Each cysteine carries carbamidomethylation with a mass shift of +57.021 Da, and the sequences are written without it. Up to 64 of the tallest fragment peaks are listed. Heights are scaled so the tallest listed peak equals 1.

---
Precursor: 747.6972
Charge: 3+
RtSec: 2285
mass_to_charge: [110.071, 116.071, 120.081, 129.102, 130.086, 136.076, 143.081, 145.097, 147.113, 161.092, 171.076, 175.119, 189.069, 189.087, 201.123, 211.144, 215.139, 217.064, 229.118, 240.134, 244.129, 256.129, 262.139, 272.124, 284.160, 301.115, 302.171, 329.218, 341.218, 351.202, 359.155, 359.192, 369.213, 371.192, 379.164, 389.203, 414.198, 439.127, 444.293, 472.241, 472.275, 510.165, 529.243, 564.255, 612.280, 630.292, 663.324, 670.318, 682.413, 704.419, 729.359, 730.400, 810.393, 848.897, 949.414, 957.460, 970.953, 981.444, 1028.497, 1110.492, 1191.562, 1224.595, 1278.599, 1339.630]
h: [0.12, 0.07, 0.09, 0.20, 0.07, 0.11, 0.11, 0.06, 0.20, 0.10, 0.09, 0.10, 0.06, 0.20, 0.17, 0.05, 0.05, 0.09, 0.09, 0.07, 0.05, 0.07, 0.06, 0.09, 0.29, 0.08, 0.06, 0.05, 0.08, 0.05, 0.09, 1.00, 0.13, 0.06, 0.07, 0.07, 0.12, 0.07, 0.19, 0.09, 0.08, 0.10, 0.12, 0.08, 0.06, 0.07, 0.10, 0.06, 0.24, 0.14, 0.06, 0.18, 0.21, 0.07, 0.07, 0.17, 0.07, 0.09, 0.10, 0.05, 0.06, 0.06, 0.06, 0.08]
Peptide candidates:
1) STLSGVDLEN(deam)GTCSHPLIPDK | 99%
Modified residues: deamidation on N10; Elemental formula: C94H153N25O36S; Monoisotopic mass: 2240.0631 Da; Matched intensity: 51%; Cleavages seen: 11 of 20; Species: Homo sapiens; Residues the ladder does not order: S1-T2, G5-V6, D7-E9, G11-H15, P16-L17
Fragment annotation: 110.071 -> imm. H, 129.102 -> y1-H2O, 130.086 -> y1-NH3, 147.113 -> y1, 161.092 -> a2, 171.076 -> b2-H2O, 189.087 -> b2, 201.123 -> internal-LS, 211.144 -> internal-PL, 215.139 -> internal-TL, 229.118 -> internal-DL, 244.129 -> y2-H2O, 262.139 -> y2, 272.124 -> internal-GVD, 284.160 -> b3-H2O, 302.171 -> b3, 359.155 -> internal-SGVD, 359.192 -> y3, 371.192 -> b4-H2O, 389.203 -> b4, 472.275 -> y4, 670.318 -> y12^2+, 682.413 -> y6, 848.897 -> y15^2+, 1224.595 -> y11, 1339.630 -> y12

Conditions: Derived from Homo sapiens. The sample: clinical group: histologically normal; time: adult; material: CD4+ T cells; extract: basic reversed-phase peptide fractionation; method: basic reversed-phase fractionation, LTQ Orbitrap Velos; fraction: 01. The fragments were produced by HCD.